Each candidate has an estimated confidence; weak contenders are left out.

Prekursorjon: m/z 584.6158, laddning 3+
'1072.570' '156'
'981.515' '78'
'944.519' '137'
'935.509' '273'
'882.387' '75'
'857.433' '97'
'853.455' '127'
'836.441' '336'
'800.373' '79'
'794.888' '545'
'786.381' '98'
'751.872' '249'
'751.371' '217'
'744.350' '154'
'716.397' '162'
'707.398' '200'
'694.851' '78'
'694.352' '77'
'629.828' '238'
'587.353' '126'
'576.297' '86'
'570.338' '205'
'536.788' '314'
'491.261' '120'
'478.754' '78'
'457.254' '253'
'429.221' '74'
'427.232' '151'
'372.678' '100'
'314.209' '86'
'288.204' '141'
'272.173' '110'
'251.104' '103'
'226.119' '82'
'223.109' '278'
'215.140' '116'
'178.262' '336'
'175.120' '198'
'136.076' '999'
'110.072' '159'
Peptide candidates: {"YSNEWHVQ(+0.98)HLANPR": "high, 99%"}
Elemental formula: C78H110N24O23 | Monoisotopic mass: 1750.8176 Da | Error: +4.6 ppm | Intensity explained: 68% | Cleavages seen: 12 of 13 | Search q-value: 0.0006 | Stretches of unproven order: A11-N12
Ion assignments: {"imm(H)": 110.072, "imm(Y)": 136.076, "y1": 175.120, "a2": 223.109, "b2": 251.104, "y2": 272.173, "y4": 457.254, "y9 2+": 536.788, "y5": 570.338, "y10 2+": 629.828, "y11 2+": 694.352, "y11 2+ M+1": 694.851, "y6": 707.398, "y12 2+": 751.371, "y12 2+ M+1": 751.872, "y13-NH3 2+": 786.381, "y13 2+": 794.888, "y7": 836.441, "y8": 935.509, "y9": 1072.570}

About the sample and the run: The specimen is from Rhizobium etli CFN 42. Sample details: strain: CFN42; material: bacteroids from root nodules; setting: symbiosis with Phaseolus vulgaris; time: 18 days post-inoculation. Enzymatic digestion was performed using trypsin. Instrument: LTQ, HCD.